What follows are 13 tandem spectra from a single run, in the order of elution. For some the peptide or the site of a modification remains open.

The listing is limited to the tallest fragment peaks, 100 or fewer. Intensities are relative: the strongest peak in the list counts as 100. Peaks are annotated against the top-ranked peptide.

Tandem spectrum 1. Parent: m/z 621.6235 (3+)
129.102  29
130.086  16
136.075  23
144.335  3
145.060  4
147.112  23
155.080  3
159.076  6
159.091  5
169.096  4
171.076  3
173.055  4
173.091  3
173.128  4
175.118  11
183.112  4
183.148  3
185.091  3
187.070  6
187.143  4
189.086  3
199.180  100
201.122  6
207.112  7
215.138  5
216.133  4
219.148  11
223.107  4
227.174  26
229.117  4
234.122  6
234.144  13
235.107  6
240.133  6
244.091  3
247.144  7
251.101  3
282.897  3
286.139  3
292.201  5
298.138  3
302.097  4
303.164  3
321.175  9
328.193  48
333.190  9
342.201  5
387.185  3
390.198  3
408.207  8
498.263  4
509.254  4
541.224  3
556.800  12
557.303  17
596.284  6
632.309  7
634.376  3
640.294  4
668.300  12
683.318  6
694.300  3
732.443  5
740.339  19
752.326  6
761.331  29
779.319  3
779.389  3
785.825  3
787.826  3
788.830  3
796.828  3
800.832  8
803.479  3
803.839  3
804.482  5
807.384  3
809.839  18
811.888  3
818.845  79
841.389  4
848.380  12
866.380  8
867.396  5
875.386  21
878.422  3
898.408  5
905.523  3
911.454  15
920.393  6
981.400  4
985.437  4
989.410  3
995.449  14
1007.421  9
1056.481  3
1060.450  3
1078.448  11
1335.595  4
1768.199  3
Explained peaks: no assignments
Suggested sequence: unknown

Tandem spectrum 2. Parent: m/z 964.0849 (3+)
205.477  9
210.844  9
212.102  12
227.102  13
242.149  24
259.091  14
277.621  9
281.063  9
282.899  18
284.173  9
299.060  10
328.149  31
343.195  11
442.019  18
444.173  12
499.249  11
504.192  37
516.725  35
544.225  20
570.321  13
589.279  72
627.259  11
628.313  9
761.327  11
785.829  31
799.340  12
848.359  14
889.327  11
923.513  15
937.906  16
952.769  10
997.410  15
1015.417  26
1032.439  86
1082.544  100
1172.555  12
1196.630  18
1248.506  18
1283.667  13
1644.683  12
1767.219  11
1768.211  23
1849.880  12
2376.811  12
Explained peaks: 589.279 y5 | 761.327 y7 | 848.359 y8 | 1032.439 y10 | 516.725 y10^2+ | 1248.506 y12 | 937.906 y18^2+ | 544.225 b5 | 1015.417 b10 | 997.410 b10-18 | 328.149 internal-PET | 444.173 internal-PSSGD | 499.249 internal-PISNS | 627.259 internal-PETPSD
Suggested sequence: SEPETPSDTAPISNSQSEPSSGDPETDK via the M+1 peak (0.90)
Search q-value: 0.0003 | Protein match: Eukaryotic translation initiation factor 2A (EIF2A, A0A671TG11)

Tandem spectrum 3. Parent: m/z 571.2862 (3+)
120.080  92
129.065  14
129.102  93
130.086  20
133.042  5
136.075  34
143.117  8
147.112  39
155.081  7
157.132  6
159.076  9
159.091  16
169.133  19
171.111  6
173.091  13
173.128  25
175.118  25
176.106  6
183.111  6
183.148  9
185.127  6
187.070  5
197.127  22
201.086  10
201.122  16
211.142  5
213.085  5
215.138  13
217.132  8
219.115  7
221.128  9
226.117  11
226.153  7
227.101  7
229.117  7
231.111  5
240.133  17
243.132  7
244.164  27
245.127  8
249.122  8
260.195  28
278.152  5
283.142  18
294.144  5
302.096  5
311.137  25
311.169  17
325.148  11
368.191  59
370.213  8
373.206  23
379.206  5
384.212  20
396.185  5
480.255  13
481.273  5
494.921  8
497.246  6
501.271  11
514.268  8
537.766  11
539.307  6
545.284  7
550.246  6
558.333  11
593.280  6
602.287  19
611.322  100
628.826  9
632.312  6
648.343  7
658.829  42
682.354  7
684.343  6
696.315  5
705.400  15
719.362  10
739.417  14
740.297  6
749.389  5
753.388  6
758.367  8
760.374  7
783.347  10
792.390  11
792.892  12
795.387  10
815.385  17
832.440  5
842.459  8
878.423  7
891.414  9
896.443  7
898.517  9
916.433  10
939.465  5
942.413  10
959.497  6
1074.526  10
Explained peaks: 147.112 y1 | 373.206 y3 | 758.367 y8 | 815.385 y9 | 916.433 y10 | 501.271 b4 | 648.343 b5 | 129.102 y1-18 | 130.086 y1-17 | 497.246 b9-17^2+ | 120.080 imm F
Suggested sequence: RKTDFFTGGEAGAPEK via the M+1 peak (0.90)
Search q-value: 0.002 | Protein match: Nuclear migration protein nudC (NUDC, A0A671UTP3)

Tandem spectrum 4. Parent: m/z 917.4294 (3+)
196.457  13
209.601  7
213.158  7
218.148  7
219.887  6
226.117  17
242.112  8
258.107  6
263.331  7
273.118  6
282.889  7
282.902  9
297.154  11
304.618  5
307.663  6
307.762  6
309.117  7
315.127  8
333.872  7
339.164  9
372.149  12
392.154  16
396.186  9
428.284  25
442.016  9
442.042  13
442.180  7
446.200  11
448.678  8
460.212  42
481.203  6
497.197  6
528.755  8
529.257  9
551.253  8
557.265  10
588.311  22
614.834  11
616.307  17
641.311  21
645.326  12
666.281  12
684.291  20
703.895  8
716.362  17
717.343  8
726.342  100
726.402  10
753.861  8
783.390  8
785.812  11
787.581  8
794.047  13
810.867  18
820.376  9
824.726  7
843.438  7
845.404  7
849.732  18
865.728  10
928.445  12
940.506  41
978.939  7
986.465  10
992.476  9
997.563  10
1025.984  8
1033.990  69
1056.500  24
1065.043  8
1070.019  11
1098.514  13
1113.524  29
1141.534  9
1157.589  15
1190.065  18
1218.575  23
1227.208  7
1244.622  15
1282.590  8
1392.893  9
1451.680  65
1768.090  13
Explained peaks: 460.212 y4 | 588.311 y5 | 645.326 y6 | 716.362 y7 | 845.404 y8 | 1056.500 y11 | 528.755 y11^2+ | 1113.524 y12 | 557.265 y12^2+ | 641.311 y14^2+ | 1451.680 y16 | 726.342 y16^2+ | 1033.990 y22^2+ | 1141.534 y25^2+ | 1190.065 y26^2+ | 1218.575 y27^2+ | 1282.590 y28^2+ | 315.127 b3 | 372.149 b4 | 684.291 b8 | 273.118 y2-17 | 717.343 y16-18^2+ | 666.281 b8-18 | 226.117 internal-GPA | 242.112 internal-GPS | 258.107 internal-EQ | 339.164 internal-P[Oxidation]GPA | 396.186 internal-P[Oxidation]GPAG | 446.200 internal-P[Oxidation]GFQ | 616.307 internal-P[Oxidation]GFQGL | 529.257 y11^2+ isotope
Suggested sequence: GEQGPSGAP[Oxidation]GFQGLP[Oxidation]GPAGPGGEAGKP[Oxidation]GDR (0.35)

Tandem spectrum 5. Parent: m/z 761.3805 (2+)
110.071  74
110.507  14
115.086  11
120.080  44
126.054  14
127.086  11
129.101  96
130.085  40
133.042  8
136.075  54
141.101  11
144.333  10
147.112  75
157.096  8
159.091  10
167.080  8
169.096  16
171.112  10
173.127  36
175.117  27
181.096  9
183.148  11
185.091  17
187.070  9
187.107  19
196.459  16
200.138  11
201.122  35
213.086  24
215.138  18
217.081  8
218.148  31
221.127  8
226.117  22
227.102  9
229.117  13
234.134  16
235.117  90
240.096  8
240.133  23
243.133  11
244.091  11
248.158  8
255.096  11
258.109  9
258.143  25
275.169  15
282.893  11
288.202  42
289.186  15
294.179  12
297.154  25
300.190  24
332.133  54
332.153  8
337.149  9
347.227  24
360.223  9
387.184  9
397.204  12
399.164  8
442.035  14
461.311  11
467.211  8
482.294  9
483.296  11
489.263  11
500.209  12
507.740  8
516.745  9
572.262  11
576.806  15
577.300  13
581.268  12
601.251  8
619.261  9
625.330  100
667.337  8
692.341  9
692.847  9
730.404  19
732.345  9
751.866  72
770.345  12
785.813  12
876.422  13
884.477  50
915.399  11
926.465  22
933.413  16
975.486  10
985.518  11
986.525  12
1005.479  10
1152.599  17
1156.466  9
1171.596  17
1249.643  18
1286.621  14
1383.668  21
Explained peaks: 147.112 y1 | 218.148 y2 | 289.186 y3 | 360.223 y4 | 489.263 y5 | 884.477 y9 | 985.518 y10 | 1171.596 y11 | 1286.621 y12 | 1383.668 y13 | 692.341 y13^2+ | 235.117 b2 | 933.413 b8 | 467.211 b8^2+ | 516.745 b9^2+ | 581.268 b10^2+ | 129.101 y1-18 | 130.085 y1-17 | 200.138 y2-18 | 201.122 y2-17 | 577.300 y11-18^2+ | 332.133 b3-18 | 619.261 b5-18 | 915.399 b8-18 | 507.740 b9-18^2+ | 572.262 b10-18^2+ | 751.866 precursor-18^2+ | 297.154 internal-PAQ | 399.164 internal-PDW | 500.209 internal-PDWT | 110.071 imm H | 159.091 imm W | 692.847 y13^2+ isotope | 986.525 y10 isotope
Suggested sequence: HPDWTPAQVEAAAK via the M+1 peak (0.99)
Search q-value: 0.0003 | Protein match: Hyaluronidase (HYAL1, A0A671WAY3)

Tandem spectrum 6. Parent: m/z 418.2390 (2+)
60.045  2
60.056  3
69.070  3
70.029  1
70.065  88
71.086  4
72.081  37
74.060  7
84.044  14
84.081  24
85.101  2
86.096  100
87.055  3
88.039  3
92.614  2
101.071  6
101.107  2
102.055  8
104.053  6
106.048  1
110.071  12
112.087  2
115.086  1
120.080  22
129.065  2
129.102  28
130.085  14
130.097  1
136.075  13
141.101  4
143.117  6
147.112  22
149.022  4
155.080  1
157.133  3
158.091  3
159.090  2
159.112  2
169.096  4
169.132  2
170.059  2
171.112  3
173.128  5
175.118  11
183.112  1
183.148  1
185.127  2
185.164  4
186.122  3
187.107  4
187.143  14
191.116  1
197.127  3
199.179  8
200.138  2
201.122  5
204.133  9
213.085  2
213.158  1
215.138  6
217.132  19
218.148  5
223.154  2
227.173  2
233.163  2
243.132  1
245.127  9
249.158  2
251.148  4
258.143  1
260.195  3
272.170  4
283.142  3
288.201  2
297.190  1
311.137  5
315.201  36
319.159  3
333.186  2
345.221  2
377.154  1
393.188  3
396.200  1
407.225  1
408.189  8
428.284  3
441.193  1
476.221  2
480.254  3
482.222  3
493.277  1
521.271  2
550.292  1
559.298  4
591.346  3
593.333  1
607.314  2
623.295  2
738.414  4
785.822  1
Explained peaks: 147.112 y1 | 218.148 y2 | 315.201 y3 | 428.284 y4 | 591.346 y5 | 738.414 y6 | 245.127 b2 | 408.189 b3 | 521.271 b4 | 129.102 y1-18 | 130.085 y1-17 | 200.138 y2-18 | 201.122 y2-17 | 297.190 y3-18 | 217.132 a2 | 493.277 a4 | 141.101 internal-PA-28 | 169.096 internal-PA | 283.142 internal-FY-28 | 311.137 internal-FY | 70.065 imm P | 84.081 imm K-17 | 86.096 imm L/I | 101.107 imm K | 120.080 imm F | 136.075 imm Y
Suggested sequence: PFYIPAK (0.99)
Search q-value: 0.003 | Protein match: Rho GTPase activating protein 27, like (arhgap27l, A0A671WHQ9)

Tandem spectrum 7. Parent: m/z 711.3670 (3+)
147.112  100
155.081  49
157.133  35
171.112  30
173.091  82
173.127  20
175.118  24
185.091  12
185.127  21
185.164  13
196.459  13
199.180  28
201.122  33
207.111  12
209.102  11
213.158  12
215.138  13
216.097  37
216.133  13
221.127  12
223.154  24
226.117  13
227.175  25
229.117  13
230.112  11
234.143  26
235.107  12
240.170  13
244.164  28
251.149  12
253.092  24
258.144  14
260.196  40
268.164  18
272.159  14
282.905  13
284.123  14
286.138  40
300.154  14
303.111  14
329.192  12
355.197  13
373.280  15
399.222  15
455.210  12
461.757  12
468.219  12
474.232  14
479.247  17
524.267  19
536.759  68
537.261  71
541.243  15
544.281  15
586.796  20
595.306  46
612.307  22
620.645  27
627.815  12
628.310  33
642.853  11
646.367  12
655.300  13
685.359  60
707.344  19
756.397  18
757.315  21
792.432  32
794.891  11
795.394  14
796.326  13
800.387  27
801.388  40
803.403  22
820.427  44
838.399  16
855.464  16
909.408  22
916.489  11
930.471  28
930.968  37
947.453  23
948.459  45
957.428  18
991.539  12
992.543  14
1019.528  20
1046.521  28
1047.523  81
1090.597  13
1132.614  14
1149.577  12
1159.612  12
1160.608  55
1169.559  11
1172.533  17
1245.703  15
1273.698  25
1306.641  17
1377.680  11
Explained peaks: 147.112 y1 | 234.143 y2 | 595.306 y5 | 803.403 y7 | 916.489 y8 | 1047.523 y9 | 524.267 y9^2+ | 1306.641 y12 | 1377.680 y13 | 930.471 y18^2+ | 620.645 y18^3+ | 173.091 b2 | 272.159 b3 | 216.133 y2-18 | 155.081 b2-18 | 244.164 a3 | 230.112 internal-ASA | 258.144 internal-GIS | 268.164 internal-AVP | 355.197 internal-PGIS | 930.968 y18^2+ isotope
Suggested sequence: TAVPGISQASATMIAHPYTSK via the M+1 peak (0.98)
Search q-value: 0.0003 | Protein match: Complement component c3a, duplicate 5 (LOC115591460, A0A671XMM3)

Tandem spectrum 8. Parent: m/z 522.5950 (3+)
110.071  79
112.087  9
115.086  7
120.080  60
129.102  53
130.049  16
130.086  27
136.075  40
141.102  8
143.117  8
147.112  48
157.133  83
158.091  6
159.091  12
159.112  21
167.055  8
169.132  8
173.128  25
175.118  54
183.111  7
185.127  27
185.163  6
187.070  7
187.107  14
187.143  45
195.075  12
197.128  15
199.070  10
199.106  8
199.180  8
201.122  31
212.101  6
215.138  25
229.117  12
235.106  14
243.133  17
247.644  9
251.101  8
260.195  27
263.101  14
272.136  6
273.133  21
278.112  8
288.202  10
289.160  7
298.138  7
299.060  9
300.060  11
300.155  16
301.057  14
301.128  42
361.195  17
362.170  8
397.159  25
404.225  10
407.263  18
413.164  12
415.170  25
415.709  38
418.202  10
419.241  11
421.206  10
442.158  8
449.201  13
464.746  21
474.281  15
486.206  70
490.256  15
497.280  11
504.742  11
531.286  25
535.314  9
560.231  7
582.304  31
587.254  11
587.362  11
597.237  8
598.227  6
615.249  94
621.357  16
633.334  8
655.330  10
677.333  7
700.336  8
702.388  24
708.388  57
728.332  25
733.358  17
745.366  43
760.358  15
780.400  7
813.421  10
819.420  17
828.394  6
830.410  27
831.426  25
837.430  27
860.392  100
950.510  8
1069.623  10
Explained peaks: 147.112 y1 | 260.195 y2 | 407.263 y3 | 621.357 y5 | 708.388 y6 | 837.430 y7 | 950.510 y8 | 301.128 b2 | 415.170 b3 | 486.206 b4 | 615.249 b5 | 728.332 b6 | 129.102 y1-18 | 130.086 y1-17 | 819.420 y7-18 | 397.159 b3-18 | 597.237 b5-18 | 598.227 b5-17 | 273.133 a2 | 587.254 a5 | 700.336 a6 | 362.170 internal-VDF | 449.201 internal-SVDF | 110.071 imm H | 120.080 imm F | 136.075 imm Y
Suggested sequence: HYNAELESVDFIK via the M+1 peak (0.99)
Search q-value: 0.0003 | Protein match: Leukocyte elastase inhibitor (LOC115569725, A0A671Z3M0)

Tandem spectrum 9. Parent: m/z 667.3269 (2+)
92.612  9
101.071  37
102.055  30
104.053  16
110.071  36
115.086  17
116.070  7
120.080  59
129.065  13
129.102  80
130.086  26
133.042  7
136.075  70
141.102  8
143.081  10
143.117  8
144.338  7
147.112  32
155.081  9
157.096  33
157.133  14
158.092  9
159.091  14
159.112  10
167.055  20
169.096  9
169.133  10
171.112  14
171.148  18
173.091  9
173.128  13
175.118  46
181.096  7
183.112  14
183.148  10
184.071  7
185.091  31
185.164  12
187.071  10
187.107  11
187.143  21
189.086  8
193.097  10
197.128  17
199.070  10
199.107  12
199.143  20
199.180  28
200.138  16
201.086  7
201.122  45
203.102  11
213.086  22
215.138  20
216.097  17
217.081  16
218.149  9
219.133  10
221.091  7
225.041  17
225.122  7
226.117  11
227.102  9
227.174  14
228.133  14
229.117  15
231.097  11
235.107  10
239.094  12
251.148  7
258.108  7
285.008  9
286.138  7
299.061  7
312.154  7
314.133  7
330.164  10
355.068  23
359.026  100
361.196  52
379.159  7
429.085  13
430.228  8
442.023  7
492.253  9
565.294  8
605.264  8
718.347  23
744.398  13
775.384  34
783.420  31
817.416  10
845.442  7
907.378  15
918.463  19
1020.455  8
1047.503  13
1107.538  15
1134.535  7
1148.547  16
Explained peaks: 175.118 y1 | 361.196 y2 | 605.264 y4 | 718.347 y5 | 817.416 y6 | 918.463 y7 | 1047.503 y8 | 1148.547 y9 | 185.091 b2 | 286.138 b3 | 158.092 y1-17 | 157.096 a2 | 102.055 imm E | 159.091 imm W
Suggested sequence: SPTETVLEDWR via the M+1 peak (0.99)
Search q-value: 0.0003 | Protein match: Myeloid differentiation primary response protein MyD88 (MYD88, A0A671XVD3)

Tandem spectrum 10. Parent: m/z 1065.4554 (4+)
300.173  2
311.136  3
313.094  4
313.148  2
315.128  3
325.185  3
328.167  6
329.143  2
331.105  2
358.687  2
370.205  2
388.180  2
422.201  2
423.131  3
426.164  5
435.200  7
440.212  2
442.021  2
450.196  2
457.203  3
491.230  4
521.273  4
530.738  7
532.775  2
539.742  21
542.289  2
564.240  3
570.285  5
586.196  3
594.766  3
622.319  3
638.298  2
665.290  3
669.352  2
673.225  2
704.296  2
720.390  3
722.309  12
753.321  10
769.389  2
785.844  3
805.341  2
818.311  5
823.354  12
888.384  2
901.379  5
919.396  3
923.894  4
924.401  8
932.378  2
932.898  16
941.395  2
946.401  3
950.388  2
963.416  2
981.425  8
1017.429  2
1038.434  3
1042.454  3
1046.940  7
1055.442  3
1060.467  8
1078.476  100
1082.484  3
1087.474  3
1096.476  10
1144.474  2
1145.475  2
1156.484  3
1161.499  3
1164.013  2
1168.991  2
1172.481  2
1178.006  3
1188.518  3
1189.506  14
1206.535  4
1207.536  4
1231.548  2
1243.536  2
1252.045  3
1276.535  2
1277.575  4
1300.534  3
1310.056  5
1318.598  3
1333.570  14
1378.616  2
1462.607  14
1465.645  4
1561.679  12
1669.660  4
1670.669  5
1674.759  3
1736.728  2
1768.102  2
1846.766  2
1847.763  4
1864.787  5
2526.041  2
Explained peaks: 435.200 y3 | 564.240 y4 | 665.290 y5 | 722.309 y6 | 823.354 y7 | 924.401 y8 | 981.425 y9 | 1078.476 y10 | 539.742 y10^2+ | 1206.535 y11 | 1277.575 y12 | 1378.616 y13 | 1465.645 y14 | 370.205 b4 | 704.296 b7 | 919.396 b10 | 1318.598 b14 | 1864.787 b19 | 932.898 b19^2+ | 1847.763 b36^2+ | 805.341 y7-18 | 963.416 y9-18 | 1060.467 y10-18 | 530.738 y10-18^2+ | 1188.518 y11-18 | 1189.506 y11-17 | 594.766 y11-18^2+ | 440.212 b5-17 | 901.379 b10-18 | 888.384 b18-18^2+ | 1846.766 b19-18 | 923.894 b19-18^2+ | 311.136 internal-YF | 388.180 internal-STAQ | 423.131 internal-FDC[Carbamidomethyl] | 426.164 internal-YFD | 586.196 internal-YFDC[Carbamidomethyl] | 1207.536 y11 isotope
Suggested sequence: QGALSC[Carbamidomethyl]SGGTKPSSPSC[Carbamidomethyl]MAPM[Oxidation]VYFDC[Carbamidomethyl]STAQPGTTGTEC[Carbamidomethyl]QK via the M+1 peak (0.85); else QGALSC[Carbamidomethyl]SGGTKPSSPSC[Carbamidomethyl]MAP[Oxidation]MVYFDC[Carbamidomethyl]STAQPGTTGTEC[Carbamidomethyl]QK via the M+1 peak (0.05)
The site of the modification is ambiguous.
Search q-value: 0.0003 | Protein match: VWFD domain-containing protein (A0A671UB16)

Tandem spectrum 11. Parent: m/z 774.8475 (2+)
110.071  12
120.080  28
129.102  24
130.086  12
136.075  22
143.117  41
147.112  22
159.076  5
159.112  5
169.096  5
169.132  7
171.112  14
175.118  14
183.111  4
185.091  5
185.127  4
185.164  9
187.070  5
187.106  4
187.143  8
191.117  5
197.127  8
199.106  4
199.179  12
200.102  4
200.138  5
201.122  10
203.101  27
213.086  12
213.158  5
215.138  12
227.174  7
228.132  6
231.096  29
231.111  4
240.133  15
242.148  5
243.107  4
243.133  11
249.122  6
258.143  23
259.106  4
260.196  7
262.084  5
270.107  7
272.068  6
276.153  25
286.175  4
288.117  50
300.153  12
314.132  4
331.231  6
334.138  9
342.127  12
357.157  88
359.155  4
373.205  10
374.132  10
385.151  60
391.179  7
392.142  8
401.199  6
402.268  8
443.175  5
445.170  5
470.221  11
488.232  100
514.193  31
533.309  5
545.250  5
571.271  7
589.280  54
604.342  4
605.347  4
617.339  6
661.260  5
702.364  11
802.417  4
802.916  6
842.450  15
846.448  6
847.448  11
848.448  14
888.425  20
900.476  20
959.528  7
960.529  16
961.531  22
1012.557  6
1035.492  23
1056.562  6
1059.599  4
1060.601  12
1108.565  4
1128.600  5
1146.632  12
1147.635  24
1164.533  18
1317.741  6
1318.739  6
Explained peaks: 147.112 y1 | 276.153 y2 | 391.179 y3 | 488.232 y4 | 589.280 y5 | 702.364 y6 | 888.425 y8 | 1035.492 y9 | 1164.533 y10 | 272.068 b3 | 385.151 b4 | 514.193 b5 | 661.260 b6 | 129.102 y1-18 | 130.086 y1-17 | 258.143 y2-18 | 470.221 y4-18 | 571.271 y5-18 | 357.157 a4 | 242.148 internal-AGI | 286.175 internal-AIT | 300.153 internal-GIE | 314.132 internal-TPD | 334.138 internal-FDA | 342.127 internal-PDE | 374.132 internal-EFD-18 | 392.142 internal-EFD | 401.199 internal-DAIT | 443.175 internal-TPDE | 120.080 imm F
Suggested sequence: C[Pyro-carbamidomethyl]AGIEFDAITPDEK (0.70)

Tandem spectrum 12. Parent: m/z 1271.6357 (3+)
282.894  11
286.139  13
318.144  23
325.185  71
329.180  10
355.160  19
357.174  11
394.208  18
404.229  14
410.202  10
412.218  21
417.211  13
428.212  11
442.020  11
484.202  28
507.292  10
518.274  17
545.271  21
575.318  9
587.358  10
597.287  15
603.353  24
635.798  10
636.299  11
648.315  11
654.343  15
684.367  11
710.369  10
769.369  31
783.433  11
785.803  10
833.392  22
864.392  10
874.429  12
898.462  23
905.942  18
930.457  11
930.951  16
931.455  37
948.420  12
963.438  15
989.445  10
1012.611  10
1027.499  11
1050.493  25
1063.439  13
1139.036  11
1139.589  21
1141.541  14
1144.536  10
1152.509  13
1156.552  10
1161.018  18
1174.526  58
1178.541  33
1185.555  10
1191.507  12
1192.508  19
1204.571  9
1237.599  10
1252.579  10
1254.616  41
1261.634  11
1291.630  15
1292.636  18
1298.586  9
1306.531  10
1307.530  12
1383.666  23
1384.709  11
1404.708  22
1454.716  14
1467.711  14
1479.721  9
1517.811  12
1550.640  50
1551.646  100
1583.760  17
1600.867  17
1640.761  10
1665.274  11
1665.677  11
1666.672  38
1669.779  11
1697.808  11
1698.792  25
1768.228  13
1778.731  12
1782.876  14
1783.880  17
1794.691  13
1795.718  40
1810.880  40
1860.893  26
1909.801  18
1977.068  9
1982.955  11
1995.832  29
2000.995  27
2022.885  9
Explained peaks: 575.318 y5 | 864.392 y7 | 1050.493 y9 | 1178.541 y10 | 1291.630 y11 | 1404.708 y12 | 1517.811 y13 | 2000.995 y17 | 684.367 b6 | 783.433 b7 | 898.462 b8 | 1027.499 b9 | 1141.541 b10 | 635.798 b11^2+ | 1383.666 b12 | 1454.716 b13 | 1583.760 b14 | 1697.808 b15 | 1810.880 b16 | 905.942 b16^2+ | 1982.955 y17-18 | 1669.779 y29-17^2+ | 1252.579 b11-18 | 1139.036 b20-17^2+ | 1782.876 a16 | 286.139 internal-GEV | 325.185 internal-NLP | 329.180 internal-IQS | 355.160 internal-PEQ | 357.174 internal-NEI | 428.212 internal-NEIA | 484.202 internal-PEQE | 597.287 internal-PEQEI | 710.369 internal-PEQEIL | 636.299 b11^2+ isotope | 1292.636 y11 isotope | 1783.880 a16 isotope
Suggested sequence: LERGEVVDENEIAENLPEQEILIQSVC[Carbamidomethyl]ETMVPK via the M+2 peak (0.98)
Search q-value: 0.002 | Protein match: Cytoplasmic dynein 1 heavy chain 1 (DYNC1H1, A0A671V6I0)

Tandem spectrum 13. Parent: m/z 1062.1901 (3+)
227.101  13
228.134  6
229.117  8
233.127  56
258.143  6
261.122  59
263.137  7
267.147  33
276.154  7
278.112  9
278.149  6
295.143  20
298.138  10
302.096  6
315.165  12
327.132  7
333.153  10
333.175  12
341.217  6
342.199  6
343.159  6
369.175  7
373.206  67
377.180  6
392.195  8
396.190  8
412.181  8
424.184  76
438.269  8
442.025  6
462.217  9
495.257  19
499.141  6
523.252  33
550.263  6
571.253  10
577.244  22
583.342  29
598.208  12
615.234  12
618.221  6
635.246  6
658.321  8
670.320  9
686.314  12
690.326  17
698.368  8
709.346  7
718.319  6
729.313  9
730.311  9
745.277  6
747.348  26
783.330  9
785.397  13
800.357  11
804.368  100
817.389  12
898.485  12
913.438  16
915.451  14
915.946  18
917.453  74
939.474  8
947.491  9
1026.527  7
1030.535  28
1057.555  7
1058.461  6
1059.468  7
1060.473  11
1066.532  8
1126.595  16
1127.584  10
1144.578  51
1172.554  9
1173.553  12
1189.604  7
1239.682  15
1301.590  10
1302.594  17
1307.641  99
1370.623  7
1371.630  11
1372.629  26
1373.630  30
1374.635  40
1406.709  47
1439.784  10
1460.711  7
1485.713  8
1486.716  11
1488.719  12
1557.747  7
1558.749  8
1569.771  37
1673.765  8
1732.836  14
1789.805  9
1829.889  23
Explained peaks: 276.154 y2 | 373.206 y3 | 583.342 y5 | 698.368 y6 | 785.397 y7 | 898.485 y8 | 1126.595 y10 | 1239.682 y11 | 1439.784 y13 | 615.234 b6 | 258.143 y2-18 | 499.141 b5-17 | 598.208 b6-17 | 745.277 b7-17
Suggested sequence: GDNDNVFGDTPTPAENVSILDILSDPIPEK via the M+2 peak (0.80); else GDNDNVFGDTPTPAEN[Deamidated]VSILDILSDPIPEK via the M+1 peak (0.05)
A deamidated peptide is hard to tell from a heavier isotope of the unmodified one.
Protein match: Phosphatidylinositol transfer protein cytoplasmic 1b (pitpnc1b, A0A671XKD9)

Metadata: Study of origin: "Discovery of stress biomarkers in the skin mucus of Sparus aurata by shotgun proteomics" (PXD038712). The sample derives from Sparus aurata. Recorded for this sample: material: skin mucus; treatment: hypoxia. Enzymatic digestion was performed using trypsin. What were the spectra measured on? Q Exactive.